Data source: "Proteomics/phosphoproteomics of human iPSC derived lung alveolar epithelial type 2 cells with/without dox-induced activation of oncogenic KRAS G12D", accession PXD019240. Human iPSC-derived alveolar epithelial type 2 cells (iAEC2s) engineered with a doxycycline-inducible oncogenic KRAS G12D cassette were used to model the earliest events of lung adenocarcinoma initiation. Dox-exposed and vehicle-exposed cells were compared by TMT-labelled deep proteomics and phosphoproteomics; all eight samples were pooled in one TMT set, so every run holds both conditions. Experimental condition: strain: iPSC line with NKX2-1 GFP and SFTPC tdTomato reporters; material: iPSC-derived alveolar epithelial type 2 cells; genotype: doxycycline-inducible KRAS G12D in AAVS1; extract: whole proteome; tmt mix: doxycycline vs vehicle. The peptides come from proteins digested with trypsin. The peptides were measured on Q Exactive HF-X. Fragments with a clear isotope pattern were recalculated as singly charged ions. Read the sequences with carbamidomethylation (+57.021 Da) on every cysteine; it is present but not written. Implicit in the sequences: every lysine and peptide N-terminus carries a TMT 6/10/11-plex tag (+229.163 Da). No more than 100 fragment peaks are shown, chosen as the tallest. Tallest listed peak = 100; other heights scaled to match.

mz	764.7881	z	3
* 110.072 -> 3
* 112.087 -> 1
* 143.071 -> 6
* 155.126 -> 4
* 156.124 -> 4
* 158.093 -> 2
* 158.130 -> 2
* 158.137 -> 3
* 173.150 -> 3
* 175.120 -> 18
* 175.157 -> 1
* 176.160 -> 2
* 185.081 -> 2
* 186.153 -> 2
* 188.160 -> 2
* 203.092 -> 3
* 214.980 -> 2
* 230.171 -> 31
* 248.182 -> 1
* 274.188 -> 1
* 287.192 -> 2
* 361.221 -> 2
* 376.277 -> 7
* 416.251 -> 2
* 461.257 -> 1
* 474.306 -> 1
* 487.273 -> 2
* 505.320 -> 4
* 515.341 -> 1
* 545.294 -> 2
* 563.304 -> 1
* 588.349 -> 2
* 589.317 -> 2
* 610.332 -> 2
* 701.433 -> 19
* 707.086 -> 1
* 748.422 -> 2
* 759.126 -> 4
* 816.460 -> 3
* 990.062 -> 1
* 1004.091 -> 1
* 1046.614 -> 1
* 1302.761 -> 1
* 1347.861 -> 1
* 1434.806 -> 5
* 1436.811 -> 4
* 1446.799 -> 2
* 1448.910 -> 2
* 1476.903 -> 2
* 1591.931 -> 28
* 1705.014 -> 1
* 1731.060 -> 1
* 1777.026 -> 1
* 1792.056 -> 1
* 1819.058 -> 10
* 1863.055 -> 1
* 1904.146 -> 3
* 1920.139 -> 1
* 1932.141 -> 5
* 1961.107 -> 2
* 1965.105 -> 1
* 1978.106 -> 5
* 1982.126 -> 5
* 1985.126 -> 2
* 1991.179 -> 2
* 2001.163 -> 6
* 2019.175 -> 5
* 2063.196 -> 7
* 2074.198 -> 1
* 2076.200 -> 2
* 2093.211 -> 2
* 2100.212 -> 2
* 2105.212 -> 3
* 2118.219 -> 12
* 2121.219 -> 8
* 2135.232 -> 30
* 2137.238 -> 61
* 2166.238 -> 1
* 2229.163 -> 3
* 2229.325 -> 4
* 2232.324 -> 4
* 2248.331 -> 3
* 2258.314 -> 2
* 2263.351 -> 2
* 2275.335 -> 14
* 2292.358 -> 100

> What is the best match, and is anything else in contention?
#1 GSSTAKKEDINLSVR	almost certain

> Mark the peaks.
  175.120 y1
  274.188 y2
  361.221 y3
  474.306 y4
  588.349 y5
  701.433 y6
  816.460 y7
  1302.761 y9
  1731.060 y11
  287.192 b1
  461.257 b3
  1347.861 b7
  1476.903 b8
  1591.931 b9
  1705.014 b10
  1819.058 b11
  1932.141 b12
  2019.175 b13
  158.093 y1-NH3
  2001.163 b13-H2O
  1448.910 a8
  1904.146 a12
  1991.179 a13
  2292.358 prec
  112.087 immonium R-NH3
  230.171 intact tag

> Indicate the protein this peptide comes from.
Pachytene checkpoint protein 2 homolog (TRIP13, Q15645), residues 29 to 43.